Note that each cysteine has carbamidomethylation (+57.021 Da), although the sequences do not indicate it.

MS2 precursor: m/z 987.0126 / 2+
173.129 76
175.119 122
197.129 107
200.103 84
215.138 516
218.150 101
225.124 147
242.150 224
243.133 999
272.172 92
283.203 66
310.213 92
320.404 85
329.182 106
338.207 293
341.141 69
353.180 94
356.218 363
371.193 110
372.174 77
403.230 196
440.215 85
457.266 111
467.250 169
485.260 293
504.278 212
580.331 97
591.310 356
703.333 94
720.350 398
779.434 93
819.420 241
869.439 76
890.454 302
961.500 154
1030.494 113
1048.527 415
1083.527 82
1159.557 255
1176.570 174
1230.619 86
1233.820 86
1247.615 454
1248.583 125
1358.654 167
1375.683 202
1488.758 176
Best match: ELLELQAQSAAVESTGQAK (confidence 99%)
Modifications: none | Chemical formula: C83H141N23O32 | Theoretical neutral mass: 1972.0113 Da | Precursor error: -0.3 ppm | Bonds covered: 14 of 18 | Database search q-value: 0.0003 | Observed mass: 1972.011 Da
Ion assignments: y2 218.150 | y4 403.230 | y5 504.278 | y6 591.310 | y7 720.350 | y8 819.420 | y9 890.454 | y10 961.500 | y11 1048.527 | y13 1247.615 | y14 1375.683 | y15 1488.758 | b2 243.133 | b3 356.218 | b4 485.260 | y3-NH3 329.182 | y7-NH3 703.333 | y12-NH3 1159.557 | y14-NH3 1358.654 | b2-H2O 225.124 | b3-H2O 338.207 | b4-H2O 467.250 | b5-H2O 580.331 | b7-H2O 779.434 | a2 215.138 | a4 457.266 | int(QA) 200.103 | int(LQ) 242.150 | int(ELQ-H2O) 353.180 | int(ELQ) 371.193

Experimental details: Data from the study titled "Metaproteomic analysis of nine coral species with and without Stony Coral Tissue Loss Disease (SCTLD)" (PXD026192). Coral skeleton with tissue was lysed in 5% SDS by brushing and tip sonication, then reduced (DTT), alkylated (CAA) and trypsin-digested on micro S-traps; label-free bottom-up LC-MS/MS on an Orbitrap Fusion Lumos. Sample conditions: organism: Dichocoenia stokesii; material: coral nubbin (tissue with skeleton). The digesting enzyme was trypsin. For these measurements the instrument was Orbitrap Fusion Lumos.